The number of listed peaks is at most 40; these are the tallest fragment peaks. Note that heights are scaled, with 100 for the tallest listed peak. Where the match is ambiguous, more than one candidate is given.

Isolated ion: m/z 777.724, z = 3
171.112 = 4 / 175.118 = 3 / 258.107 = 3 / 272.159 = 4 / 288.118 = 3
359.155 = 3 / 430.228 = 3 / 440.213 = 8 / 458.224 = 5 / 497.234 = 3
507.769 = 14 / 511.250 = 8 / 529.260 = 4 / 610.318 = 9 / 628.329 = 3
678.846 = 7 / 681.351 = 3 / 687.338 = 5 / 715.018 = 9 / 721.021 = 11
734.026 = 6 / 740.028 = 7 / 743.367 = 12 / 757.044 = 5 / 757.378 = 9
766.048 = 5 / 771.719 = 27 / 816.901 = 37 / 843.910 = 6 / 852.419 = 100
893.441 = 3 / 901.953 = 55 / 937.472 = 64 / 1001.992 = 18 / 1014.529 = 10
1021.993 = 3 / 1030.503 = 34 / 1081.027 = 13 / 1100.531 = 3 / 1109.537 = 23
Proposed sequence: LGTGEAVAFENIDKAPEERER, very strong
Modified residues: none
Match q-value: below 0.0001
Stretches of unproven order: N11-D13, K14-E20
Peak assignments:
171.112 = 4 b2 / 175.118 = 3 y1 / 258.107 = 3 GEA internal / 272.159 = 4 b3 / 288.118 = 3 TGE internal
359.155 = 3 TGEA internal / 430.228 = 3 a5 / 440.213 = 8 b5-18 / 458.224 = 5 b5 / 497.234 = 3 ?
507.769 = 14 y8^2 / 511.250 = 8 b6-18 / 529.260 = 4 b6 / 610.318 = 9 b7-18 / 628.329 = 3 b7
678.846 = 7 y11^2 / 681.351 = 3 b8-18 / 687.338 = 5 y18^3 / 715.018 = 9 ? / 721.021 = 11 y19^3
734.026 = 6 ? / 740.028 = 7 y20^3 / 743.367 = 12 y12^2 / 757.044 = 5 ? / 757.378 = 9 ?
766.048 = 5 ? / 771.719 = 27 precursor-18^3 / 816.901 = 37 y13^2 / 843.910 = 6 y14-17^2 / 852.419 = 100 y14^2
893.441 = 3 y15-17^2 / 901.953 = 55 y15^2 / 937.472 = 64 y16^2 / 1001.992 = 18 y17^2 / 1014.529 = 10 y8
1021.993 = 3 y18-17^2 / 1030.503 = 34 y18^2 / 1081.027 = 13 y19^2 / 1100.531 = 3 y20-18^2 / 1109.537 = 23 y20^2

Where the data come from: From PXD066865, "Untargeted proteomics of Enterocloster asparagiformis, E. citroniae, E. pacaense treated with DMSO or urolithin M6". The protein sample was treated with trypsin for digestion. The instrument used was Orbitrap Fusion.